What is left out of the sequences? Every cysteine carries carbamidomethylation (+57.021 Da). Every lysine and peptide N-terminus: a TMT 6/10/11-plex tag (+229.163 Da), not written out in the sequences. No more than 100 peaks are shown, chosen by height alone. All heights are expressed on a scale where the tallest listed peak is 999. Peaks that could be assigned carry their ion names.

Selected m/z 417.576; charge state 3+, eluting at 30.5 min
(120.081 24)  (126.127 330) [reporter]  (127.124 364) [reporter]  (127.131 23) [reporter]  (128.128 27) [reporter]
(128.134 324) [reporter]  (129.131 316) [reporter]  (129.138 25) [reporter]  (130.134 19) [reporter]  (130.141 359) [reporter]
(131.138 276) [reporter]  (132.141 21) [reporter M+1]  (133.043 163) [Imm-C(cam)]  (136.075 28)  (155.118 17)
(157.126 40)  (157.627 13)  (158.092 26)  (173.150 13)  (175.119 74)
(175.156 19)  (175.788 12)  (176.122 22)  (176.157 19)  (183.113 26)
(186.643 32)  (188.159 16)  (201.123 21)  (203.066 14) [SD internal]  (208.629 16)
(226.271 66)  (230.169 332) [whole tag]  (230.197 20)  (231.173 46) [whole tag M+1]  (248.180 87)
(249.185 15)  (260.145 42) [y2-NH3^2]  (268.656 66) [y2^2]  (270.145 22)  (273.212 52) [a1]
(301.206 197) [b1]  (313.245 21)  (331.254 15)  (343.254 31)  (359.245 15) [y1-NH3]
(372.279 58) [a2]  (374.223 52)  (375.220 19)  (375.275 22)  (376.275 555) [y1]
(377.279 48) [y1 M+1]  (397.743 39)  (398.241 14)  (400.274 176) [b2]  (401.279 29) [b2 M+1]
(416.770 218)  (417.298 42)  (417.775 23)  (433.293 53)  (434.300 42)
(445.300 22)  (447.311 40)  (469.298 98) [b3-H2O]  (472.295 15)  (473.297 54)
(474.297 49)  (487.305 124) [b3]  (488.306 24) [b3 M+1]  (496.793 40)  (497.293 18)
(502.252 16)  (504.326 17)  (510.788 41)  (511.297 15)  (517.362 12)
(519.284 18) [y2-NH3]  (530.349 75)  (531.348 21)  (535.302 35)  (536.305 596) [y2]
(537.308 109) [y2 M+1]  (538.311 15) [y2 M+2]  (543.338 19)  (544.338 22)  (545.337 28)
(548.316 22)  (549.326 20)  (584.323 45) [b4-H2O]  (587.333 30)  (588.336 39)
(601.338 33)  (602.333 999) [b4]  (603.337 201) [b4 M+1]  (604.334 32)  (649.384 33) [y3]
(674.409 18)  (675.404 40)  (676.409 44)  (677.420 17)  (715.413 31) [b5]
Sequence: AVSDICK [very high]
Elemental formula: C48[13C]8H97N11[15N]2O16S
Monoisotopic mass: 1249.7106 Da
Share of listed intensity explained: 75%
Precursor neutral mass: 1249.706 Da

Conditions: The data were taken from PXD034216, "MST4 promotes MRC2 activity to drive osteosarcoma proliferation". The biological source of the sample is Homo sapiens. The sample: strain: SaOS-2; material: osteosarcoma cells; tmt mix: MST4 overexpression and empty vector control, three replicates each. Peptides were produced with trypsin as the protease. Fragment spectra were generated by HCD and measured on Orbitrap Fusion.